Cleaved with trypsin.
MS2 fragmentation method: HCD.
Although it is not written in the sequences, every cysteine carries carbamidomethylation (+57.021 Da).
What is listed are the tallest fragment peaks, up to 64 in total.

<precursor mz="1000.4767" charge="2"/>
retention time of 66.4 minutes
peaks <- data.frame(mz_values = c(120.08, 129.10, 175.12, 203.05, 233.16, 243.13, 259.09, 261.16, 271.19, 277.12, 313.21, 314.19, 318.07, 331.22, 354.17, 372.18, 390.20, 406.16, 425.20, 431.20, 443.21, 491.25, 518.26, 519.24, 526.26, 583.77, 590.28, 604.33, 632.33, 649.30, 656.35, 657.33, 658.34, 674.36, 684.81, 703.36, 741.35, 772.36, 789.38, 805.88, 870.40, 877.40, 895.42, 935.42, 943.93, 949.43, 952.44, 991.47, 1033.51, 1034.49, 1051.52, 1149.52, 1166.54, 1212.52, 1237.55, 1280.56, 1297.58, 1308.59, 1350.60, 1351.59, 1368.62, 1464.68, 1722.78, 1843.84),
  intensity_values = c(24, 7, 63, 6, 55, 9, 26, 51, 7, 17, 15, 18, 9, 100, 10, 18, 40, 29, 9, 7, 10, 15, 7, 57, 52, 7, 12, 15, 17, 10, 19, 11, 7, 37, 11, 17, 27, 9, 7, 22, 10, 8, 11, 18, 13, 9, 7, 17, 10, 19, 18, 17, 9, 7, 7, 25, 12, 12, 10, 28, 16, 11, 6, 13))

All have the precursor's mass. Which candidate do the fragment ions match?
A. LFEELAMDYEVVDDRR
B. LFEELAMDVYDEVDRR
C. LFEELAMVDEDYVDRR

The answer is LFEELAMDVYDEVDRR, option B.

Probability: 99%
Fragment annotation:
y2 331.22
y1 175.12
b4 519.24
a2 233.16
y8^2 526.26
b2 261.16
b3 390.20
y5 674.36
int FEE 406.16
y11-17 1351.59
y12^2 741.35
int EE 259.09
y10-17 1280.56
imm F 120.08
y13^2 805.88
y5-18 656.35
y8-17 1034.49
y7-17 935.42
int EEL 372.18
y8 1051.52
y2-17 314.19
y9-17 1149.52
b6 703.36
b5 632.33
int FE 277.12
p-18^2 991.47
y11 1368.62
a5 604.33
a4 491.25
y2-18 313.21
y15^2 943.93
y10 1297.58
b11-18 1308.59
y11^2 684.81
y5-17 657.33
y12-17 1464.68
y11-18 1350.60
y14^2 870.40
int EELA 443.21
y10^2 649.30
int EEL-18 354.17
y8-18 1033.51
y6-17 772.36
int EL 243.13
y9 1166.54
b8 949.43
y9^2 583.77
int LAMD 431.20
y7 952.44
y6 789.38
y14-17 1722.78